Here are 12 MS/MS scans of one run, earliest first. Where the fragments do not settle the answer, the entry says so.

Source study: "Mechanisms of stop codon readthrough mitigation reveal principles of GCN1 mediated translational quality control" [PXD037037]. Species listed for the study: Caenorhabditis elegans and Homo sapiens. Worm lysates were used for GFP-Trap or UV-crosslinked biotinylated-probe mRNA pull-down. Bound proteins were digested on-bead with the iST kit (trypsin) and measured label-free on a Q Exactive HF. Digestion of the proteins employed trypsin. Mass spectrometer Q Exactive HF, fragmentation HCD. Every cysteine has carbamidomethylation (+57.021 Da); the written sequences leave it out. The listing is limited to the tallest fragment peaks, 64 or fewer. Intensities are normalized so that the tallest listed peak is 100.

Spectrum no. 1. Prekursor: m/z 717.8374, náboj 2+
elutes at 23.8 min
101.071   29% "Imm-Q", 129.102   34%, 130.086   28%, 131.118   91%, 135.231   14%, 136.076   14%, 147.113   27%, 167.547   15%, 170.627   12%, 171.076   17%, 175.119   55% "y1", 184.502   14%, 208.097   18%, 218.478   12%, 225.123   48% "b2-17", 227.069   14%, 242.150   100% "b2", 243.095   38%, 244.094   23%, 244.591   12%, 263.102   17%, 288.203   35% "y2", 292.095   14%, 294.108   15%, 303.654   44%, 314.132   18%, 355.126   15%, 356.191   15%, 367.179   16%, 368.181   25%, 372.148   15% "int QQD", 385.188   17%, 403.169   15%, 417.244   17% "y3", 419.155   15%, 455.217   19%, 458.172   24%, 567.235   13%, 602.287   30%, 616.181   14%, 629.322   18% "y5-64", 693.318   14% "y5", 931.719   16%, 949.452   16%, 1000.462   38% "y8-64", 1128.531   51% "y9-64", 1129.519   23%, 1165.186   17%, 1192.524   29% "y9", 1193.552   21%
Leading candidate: LQQDQQEM[Oxidation]ELR at M+1
Estimated confidence: almost certain
PTMs: oxidation on M8 | Elemental formula: C57H96N18O23S | Theoretical neutral mass: 1432.6616 Da | Bond coverage: 5 of 10 | Order not fixed by the main ion series: L1-Q2, Q3-Q6, E7-M8

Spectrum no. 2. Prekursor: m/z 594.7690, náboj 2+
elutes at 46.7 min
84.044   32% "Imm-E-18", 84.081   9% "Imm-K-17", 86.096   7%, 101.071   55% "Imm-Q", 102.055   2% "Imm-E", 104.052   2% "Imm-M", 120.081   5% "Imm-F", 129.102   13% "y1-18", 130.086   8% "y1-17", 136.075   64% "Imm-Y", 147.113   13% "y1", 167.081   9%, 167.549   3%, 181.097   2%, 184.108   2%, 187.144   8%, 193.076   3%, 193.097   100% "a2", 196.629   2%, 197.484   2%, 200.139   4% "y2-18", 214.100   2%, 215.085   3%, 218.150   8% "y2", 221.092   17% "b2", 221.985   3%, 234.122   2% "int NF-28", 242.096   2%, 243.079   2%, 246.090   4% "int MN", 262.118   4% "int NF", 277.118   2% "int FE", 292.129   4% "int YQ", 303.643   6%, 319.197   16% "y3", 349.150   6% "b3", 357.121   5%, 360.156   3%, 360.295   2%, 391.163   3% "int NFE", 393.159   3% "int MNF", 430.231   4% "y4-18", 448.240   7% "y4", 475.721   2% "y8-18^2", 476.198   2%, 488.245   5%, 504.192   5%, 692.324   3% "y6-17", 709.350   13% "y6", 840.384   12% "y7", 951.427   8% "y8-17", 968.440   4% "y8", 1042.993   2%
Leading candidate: GYQMNFETAK
Estimated confidence: almost certain
PTMs: none | Elemental formula: C52H77N13O17S | Theoretical neutral mass: 1187.5281 Da | Bond coverage: 7 of 9 | Order not fixed by the main ion series: G1-Y2, N5-F6

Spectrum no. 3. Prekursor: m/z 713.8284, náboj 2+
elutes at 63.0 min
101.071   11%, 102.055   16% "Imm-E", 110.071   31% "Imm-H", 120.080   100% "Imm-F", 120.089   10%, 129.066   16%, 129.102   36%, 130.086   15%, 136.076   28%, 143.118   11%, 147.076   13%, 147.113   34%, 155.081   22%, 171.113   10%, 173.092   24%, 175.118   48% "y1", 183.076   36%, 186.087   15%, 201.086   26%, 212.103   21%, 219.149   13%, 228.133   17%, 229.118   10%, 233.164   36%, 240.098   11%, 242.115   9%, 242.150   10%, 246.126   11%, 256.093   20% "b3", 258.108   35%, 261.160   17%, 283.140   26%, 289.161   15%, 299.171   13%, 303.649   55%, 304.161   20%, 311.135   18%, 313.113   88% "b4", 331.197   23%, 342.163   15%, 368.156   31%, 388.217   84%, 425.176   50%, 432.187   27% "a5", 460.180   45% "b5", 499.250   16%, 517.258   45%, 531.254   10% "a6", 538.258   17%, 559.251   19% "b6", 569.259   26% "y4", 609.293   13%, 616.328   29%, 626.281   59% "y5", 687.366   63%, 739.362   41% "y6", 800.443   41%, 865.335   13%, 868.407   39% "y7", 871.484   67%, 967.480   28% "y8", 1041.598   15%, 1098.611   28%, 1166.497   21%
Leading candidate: TN[Ammonia-loss]GGFVELGPCHR
Estimated confidence: more likely than not

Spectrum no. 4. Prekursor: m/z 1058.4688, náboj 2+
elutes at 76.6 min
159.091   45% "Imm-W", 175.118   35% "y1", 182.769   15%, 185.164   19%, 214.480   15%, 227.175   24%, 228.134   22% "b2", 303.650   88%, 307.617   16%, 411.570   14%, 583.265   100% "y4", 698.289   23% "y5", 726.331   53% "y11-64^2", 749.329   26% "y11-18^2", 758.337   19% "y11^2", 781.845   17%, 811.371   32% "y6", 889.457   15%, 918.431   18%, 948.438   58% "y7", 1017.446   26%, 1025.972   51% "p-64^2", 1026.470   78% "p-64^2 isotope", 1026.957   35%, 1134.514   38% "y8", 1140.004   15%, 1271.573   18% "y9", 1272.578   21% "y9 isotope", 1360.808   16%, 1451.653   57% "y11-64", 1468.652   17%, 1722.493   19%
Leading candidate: LNWGEPM[Oxidation]HWHLDMYNR at M+1
Estimated confidence: almost certain
PTMs: oxidation on M7 | Elemental formula: C95H131N27O25S2 | Theoretical neutral mass: 2113.9251 Da | Bond coverage: 9 of 15 | Order not fixed by the main ion series: L1-N2, W3-E5, P6-M7, M13-N15

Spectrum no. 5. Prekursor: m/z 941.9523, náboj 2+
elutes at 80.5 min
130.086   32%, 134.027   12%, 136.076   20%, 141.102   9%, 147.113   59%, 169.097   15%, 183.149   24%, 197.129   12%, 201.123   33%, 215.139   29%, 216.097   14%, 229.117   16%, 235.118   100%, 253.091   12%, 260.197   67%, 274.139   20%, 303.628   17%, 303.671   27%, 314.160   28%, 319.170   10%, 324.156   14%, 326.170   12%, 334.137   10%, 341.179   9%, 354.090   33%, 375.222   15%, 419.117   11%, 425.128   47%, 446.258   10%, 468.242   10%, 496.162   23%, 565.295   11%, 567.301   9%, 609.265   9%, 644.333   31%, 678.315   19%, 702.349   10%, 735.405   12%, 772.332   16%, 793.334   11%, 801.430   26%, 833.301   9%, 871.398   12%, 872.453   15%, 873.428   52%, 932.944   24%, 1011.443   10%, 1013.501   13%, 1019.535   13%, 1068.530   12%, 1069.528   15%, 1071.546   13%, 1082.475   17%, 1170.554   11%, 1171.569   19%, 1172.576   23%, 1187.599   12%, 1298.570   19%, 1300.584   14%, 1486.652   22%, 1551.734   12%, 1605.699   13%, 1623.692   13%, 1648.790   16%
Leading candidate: none found

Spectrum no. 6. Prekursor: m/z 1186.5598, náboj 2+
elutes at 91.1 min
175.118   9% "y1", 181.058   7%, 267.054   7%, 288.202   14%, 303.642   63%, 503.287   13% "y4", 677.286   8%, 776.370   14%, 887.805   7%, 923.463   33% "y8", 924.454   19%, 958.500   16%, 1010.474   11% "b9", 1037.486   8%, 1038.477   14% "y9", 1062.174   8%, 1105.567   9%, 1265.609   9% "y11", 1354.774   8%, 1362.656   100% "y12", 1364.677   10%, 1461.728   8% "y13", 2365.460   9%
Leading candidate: YAFGQETNVPLNN[Deamidated]FSADQVTR
Estimated confidence: more likely than not
Alternative assignments: YAFGQETNVPLN[Deamidated]NFSADQVTR - less likely
Too few site-determining ions to place the modification firmly.

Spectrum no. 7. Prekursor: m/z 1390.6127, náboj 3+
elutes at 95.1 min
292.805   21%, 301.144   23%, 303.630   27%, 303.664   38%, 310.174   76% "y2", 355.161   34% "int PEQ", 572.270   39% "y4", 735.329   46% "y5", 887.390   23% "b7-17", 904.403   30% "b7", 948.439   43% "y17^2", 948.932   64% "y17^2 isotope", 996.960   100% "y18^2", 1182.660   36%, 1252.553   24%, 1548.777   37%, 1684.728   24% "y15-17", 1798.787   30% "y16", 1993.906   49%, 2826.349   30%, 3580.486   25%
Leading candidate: YQQLQNEEESGEPEQAAGDAPPPYSSISAESAAYFDYK at M+3
Estimated confidence: about even

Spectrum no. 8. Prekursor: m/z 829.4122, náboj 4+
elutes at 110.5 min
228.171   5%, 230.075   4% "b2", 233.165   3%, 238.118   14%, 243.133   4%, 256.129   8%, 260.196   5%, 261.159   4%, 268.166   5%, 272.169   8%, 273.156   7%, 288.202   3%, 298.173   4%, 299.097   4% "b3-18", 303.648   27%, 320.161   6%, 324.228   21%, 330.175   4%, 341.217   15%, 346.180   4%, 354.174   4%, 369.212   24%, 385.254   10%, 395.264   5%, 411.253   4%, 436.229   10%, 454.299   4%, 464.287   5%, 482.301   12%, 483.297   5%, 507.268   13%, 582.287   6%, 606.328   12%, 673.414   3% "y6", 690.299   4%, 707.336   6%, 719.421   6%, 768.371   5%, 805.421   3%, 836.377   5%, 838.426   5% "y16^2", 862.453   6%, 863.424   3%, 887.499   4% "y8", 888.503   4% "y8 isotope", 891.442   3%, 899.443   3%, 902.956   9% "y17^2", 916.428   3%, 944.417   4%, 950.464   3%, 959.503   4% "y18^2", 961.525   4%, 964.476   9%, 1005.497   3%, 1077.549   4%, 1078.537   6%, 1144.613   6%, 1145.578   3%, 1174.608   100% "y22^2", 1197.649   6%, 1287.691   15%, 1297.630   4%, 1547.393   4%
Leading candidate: NDSLYGISNIDTTIEGTSDDLTVVDAASLRR at M+3
Estimated confidence: about even

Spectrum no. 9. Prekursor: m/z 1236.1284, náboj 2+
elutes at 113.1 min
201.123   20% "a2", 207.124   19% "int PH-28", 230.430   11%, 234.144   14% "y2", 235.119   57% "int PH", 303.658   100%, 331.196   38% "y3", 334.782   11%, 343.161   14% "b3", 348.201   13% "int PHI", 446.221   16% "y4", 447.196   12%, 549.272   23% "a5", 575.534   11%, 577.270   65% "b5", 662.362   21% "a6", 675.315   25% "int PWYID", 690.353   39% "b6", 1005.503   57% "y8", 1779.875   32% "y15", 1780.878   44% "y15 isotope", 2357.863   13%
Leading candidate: DINPHIPQYISSVPWYIDPSK at M+2
Estimated confidence: highly likely
PTMs: none | Elemental formula: C116H169N27O33 | Theoretical neutral mass: 2468.2376 Da | Bond coverage: 7 of 20 | Order not fixed by the main ion series: D1-N3, P4-H5, P7-V13, P14-I17, S20-K21

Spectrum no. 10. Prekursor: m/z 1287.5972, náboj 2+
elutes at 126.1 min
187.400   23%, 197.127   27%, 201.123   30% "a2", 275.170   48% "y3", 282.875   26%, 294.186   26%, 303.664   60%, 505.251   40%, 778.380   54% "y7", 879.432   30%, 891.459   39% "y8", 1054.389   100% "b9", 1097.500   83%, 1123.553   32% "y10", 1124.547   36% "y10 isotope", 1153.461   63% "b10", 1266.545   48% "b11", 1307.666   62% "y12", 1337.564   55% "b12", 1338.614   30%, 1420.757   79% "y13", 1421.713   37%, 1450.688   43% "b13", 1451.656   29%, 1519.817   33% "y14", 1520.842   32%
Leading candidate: VEEEDDAEHVLALTMLCLTEGAK at M+1
Estimated confidence: highly likely
PTMs: only the fixed ones | Elemental formula: C108H177N27O41S2 | Theoretical neutral mass: 2572.2037 Da | Bond coverage: 8 of 22 | Order not fixed by the main ion series: V1-H9, T14-M15, C17-E20, G21-K23

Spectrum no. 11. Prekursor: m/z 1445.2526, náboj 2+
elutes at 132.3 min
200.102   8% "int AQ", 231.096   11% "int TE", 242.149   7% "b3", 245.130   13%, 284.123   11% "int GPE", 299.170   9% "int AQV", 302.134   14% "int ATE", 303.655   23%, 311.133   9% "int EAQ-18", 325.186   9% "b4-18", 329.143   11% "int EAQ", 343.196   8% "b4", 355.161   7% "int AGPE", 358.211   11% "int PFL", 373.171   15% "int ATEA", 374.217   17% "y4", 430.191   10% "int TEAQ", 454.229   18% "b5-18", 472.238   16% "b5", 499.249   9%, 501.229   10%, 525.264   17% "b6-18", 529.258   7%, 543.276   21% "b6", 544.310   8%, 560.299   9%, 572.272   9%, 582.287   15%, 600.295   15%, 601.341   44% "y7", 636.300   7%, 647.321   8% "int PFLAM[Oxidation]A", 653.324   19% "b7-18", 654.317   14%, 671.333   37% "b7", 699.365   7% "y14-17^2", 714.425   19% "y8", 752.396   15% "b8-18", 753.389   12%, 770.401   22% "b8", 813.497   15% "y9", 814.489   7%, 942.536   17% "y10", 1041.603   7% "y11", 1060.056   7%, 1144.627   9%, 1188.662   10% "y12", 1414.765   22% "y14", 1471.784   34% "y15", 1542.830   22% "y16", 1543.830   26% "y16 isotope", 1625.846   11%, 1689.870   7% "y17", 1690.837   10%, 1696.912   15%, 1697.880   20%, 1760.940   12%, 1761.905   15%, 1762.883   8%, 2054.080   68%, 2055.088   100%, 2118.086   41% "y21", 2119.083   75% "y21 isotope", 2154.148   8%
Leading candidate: AVATEAQVPFLAM[Oxidation]AGPEFVEVIGGLGAAR at M+2
Estimated confidence: almost certain
PTMs: oxidation on M13 | Elemental formula: C130H207N33O39S | Theoretical neutral mass: 2886.4950 Da | Bond coverage: 17 of 28 | Order not fixed by the main ion series: A1-A3, P9-A12, P16-E17, G23-L25, G26-R29

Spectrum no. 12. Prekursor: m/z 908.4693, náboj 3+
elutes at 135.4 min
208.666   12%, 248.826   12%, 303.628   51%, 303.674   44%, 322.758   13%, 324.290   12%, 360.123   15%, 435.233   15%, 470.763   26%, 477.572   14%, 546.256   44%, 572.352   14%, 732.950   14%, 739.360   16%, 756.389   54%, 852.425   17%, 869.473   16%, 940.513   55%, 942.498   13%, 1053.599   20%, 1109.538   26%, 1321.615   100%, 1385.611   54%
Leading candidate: no peptide assigned